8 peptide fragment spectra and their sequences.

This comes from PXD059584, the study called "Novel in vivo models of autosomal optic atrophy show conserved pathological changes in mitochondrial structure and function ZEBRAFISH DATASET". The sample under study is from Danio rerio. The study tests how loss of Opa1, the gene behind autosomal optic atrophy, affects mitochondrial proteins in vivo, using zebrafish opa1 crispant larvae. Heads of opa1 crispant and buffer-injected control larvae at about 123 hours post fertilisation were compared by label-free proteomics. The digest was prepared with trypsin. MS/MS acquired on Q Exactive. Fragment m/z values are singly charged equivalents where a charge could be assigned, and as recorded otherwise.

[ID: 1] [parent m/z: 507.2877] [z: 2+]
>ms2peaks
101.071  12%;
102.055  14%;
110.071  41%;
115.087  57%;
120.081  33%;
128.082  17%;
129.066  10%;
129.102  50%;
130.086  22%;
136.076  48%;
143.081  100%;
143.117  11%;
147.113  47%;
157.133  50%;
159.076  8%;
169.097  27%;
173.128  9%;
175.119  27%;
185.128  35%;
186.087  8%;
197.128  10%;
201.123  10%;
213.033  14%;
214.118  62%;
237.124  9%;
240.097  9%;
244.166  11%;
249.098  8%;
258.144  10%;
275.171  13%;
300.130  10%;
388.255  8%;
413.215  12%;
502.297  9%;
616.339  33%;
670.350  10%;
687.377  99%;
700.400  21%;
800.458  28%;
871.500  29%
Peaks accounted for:
m/z 101.071: immonium Q
m/z 115.087: a2
m/z 129.102: y1-18
m/z 130.086: y1-17
m/z 143.081: b2
m/z 147.113: y1
m/z 157.133: int(AL-28)
m/z 185.128: int(AL)
m/z 186.087: int(AN)
m/z 214.118: b3
m/z 258.144: y2-17
m/z 275.171: y2
m/z 300.130: int(ANN)
m/z 388.255: y3
m/z 413.215: int(LANN)
m/z 502.297: y4
m/z 616.339: y5
m/z 670.350: y6-17
m/z 687.377: y6
m/z 800.458: y7
m/z 871.500: y8
Top candidate: AAALANNLQK, highly likely, 90%
Chemical formula: C43H76N14O14; Observed mass: 1012.561 Da

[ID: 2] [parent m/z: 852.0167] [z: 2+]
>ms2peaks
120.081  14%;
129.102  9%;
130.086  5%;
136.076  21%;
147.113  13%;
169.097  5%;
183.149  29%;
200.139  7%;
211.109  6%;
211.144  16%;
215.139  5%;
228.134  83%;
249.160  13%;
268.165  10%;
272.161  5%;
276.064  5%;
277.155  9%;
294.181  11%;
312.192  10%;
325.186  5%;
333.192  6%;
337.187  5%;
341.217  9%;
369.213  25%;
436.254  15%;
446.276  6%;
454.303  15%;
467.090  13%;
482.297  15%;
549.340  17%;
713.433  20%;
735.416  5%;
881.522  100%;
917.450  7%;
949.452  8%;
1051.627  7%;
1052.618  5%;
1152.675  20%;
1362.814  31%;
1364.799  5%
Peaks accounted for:
m/z 129.102: y1-18
m/z 130.086: y1-17
m/z 147.113: y1
m/z 169.097: int(PA)
m/z 183.149: int(IP-28)
m/z 200.139: a2
m/z 211.109: b2-17
m/z 211.144: int(IP)
m/z 215.139: int(IT)
m/z 228.134: b2
m/z 268.165: int(GIP)
m/z 272.161: int(ITG)
m/z 294.181: int(PIT-18)
m/z 312.192: int(PIT)
m/z 325.186: int(NIP)
m/z 333.192: y2
m/z 337.187: int(PAPA)
m/z 341.217: b3
m/z 369.213: int(PITG)
m/z 436.254: int(PAPAV)
m/z 446.276: y3
m/z 482.297: int(PITGI)
m/z 549.340: int(PAPAVI)
m/z 713.433: y6
m/z 881.522: y8
m/z 1051.627: y10
m/z 1152.675: y11
m/z 1362.814: y13
Top candidate: LNIPITGIPAPAVIWK, almost certain, 99%
Chemical formula: C83H135N19O19; Observed mass: 1702.019 Da

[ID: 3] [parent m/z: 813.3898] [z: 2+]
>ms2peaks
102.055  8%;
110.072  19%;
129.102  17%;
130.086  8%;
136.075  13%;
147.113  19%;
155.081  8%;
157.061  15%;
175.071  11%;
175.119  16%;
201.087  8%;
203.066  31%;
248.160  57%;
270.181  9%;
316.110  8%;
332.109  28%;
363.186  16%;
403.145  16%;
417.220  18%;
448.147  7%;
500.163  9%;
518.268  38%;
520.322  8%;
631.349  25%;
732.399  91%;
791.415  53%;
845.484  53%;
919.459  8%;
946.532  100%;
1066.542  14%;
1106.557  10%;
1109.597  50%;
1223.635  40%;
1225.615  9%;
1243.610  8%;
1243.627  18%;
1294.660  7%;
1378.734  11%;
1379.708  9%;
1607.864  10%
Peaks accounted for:
m/z 102.055: immonium E
m/z 136.075: immonium Y
m/z 175.071: a2
m/z 175.119: y1
m/z 201.087: int(EA)
m/z 203.066: b2
m/z 332.109: b3
m/z 403.145: b4
m/z 417.220: y3
m/z 500.163: b5-17
m/z 518.268: y4
m/z 631.349: y5
m/z 732.399: y6
m/z 845.484: y7
m/z 946.532: y8
m/z 1109.597: y9
m/z 1223.635: y10
Top candidate: SDEANYTITLTNQR, almost certain, 99%
Chemical formula: C67H108N20O27; Observed mass: 1624.765 Da

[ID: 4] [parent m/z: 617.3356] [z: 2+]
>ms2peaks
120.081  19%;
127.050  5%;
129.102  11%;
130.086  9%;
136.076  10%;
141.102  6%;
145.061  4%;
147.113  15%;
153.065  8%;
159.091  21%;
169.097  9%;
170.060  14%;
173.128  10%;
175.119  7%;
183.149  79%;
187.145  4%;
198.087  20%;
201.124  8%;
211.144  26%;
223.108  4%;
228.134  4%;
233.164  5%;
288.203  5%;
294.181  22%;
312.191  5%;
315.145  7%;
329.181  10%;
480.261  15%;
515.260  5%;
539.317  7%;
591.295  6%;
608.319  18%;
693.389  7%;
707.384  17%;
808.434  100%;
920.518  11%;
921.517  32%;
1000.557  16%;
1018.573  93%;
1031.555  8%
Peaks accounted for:
m/z 120.081: immonium F
m/z 127.050: b2-18
m/z 129.102: y1-18
m/z 130.086: y1-17
m/z 141.102: int(AP-28)
m/z 145.061: b2
m/z 147.113: y1
m/z 159.091: immonium W
m/z 169.097: int(AP)
m/z 173.128: int(TV-28)
m/z 183.149: int(PI-28)
m/z 198.087: b3-18
m/z 201.124: int(TV)
m/z 211.144: int(PI)
m/z 228.134: int(VQ)
m/z 294.181: y2
m/z 312.191: int(PIT)
m/z 315.145: int(QW)
m/z 329.181: int(TVQ)
m/z 480.261: y3
m/z 515.260: int(TVQW)
m/z 539.317: int(PITVQ)
m/z 591.295: y4-17
m/z 608.319: y4
m/z 707.384: y5
m/z 808.434: y6
m/z 921.517: y7
m/z 1000.557: y8-18
m/z 1018.573: y8
Top candidate: GSAPITVQWFK, almost certain, 99%
Chemical formula: C59H88N14O15; Observed mass: 1232.657 Da

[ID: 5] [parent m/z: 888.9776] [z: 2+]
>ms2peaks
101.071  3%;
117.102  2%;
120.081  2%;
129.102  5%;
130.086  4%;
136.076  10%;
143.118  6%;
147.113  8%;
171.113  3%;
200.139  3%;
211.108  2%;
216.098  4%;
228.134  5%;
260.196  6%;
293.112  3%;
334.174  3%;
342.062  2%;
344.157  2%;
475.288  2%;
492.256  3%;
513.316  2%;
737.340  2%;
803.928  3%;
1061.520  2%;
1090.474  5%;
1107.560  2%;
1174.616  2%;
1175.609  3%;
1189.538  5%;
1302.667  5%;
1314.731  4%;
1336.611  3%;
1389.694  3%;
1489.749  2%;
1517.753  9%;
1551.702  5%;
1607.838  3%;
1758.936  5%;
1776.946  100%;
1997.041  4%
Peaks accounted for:
m/z 101.071: immonium Q
m/z 129.102: y1-18
m/z 130.086: y1-17
m/z 136.076: immonium Y
m/z 143.118: a2
m/z 147.113: y1
m/z 171.113: b2
m/z 260.196: y2
m/z 334.174: b3
m/z 344.157: int(QSQ)
m/z 475.288: y4
m/z 803.928: y13^2+
m/z 1061.520: b9
m/z 1174.616: b10
m/z 1175.609: b10 13C
m/z 1302.667: b11
m/z 1314.731: y11
m/z 1389.694: b12
m/z 1517.753: b13
m/z 1776.946: precursor
Top candidate: AVYEAELRELQSQIK, almost certain, 99%
Chemical formula: C78H129N21O26; Observed mass: 1775.941 Da

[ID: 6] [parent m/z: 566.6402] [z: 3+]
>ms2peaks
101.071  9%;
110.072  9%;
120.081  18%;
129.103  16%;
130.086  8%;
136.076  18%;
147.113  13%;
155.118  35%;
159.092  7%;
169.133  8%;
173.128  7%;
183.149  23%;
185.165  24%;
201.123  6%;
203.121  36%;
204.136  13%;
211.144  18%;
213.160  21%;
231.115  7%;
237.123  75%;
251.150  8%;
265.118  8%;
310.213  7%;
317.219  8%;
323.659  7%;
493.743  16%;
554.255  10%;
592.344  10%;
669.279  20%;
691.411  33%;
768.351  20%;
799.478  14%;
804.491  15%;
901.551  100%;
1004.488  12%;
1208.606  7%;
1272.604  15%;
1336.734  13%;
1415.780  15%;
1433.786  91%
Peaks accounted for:
m/z 101.071: immonium Q
m/z 110.072: immonium H
m/z 129.103: y1-18
m/z 130.086: y1-17
m/z 136.076: immonium Y
m/z 147.113: y1
m/z 159.092: immonium W
m/z 204.136: y2
m/z 237.123: a2
m/z 265.118: b2
m/z 317.219: y3
m/z 1336.734: y12
m/z 1415.780: y13-18
m/z 1433.786: y13
Top candidate: TYPPWQHSALSLLGK, highly likely, 90%
Chemical formula: C80H120N20O21; Observed mass: 1696.899 Da

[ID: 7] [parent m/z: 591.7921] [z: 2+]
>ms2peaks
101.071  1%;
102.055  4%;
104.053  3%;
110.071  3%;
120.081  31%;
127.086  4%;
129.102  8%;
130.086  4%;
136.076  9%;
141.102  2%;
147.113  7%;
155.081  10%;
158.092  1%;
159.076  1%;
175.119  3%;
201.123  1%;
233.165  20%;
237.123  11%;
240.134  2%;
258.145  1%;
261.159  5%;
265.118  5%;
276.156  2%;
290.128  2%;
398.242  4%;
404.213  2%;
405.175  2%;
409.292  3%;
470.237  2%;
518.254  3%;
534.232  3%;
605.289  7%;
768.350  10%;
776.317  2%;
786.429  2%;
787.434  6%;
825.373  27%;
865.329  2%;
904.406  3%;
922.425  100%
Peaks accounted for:
m/z 102.055: immonium E
m/z 120.081: immonium F
m/z 127.086: int(PG-28)
m/z 129.102: y1-18
m/z 130.086: y1-17
m/z 136.076: immonium Y
m/z 147.113: y1
m/z 155.081: int(PG)
m/z 233.165: a2
m/z 258.145: y2-18
m/z 261.159: b2
m/z 276.156: y2
m/z 404.213: y4
m/z 405.175: int(PGYS)
m/z 518.254: y5
m/z 605.289: y6
m/z 768.350: y7
m/z 825.373: y8
m/z 922.425: y9
Top candidate: FLPGYSNGAEK, almost certain, 99%
Chemical formula: C54H79N13O17; Observed mass: 1181.570 Da

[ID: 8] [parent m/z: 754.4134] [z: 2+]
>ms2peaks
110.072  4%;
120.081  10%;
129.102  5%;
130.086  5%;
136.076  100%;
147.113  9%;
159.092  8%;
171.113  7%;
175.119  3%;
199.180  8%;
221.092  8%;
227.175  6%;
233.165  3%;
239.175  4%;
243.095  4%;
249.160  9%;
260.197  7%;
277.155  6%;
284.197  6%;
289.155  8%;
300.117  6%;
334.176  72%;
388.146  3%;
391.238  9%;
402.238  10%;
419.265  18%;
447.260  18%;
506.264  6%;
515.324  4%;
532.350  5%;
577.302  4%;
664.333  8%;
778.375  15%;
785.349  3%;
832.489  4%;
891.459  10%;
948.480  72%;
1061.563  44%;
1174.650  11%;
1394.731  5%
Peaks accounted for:
m/z 129.102: y1-18
m/z 130.086: y1-17
m/z 136.076: immonium Y
m/z 147.113: y1
m/z 171.113: b2
m/z 199.180: int(LL-28)
m/z 221.092: int(GY)
m/z 227.175: int(LL)
m/z 249.160: int(YL-28)
m/z 260.197: y2
m/z 277.155: int(YL)
m/z 284.197: int(LLG)
m/z 334.176: b3
m/z 388.146: int(NSAD)
m/z 391.238: y3
m/z 419.265: a4
m/z 447.260: b4
m/z 506.264: y4
m/z 577.302: y5
m/z 664.333: y6
m/z 778.375: y7
m/z 891.459: y8
m/z 948.480: y9
m/z 1061.563: y10
m/z 1174.650: y11
m/z 1394.731: y13
Top candidate: IGYLLGLNSADMLK, almost certain, 99%
Chemical formula: C68H114N16O20S; Observed mass: 1506.812 Da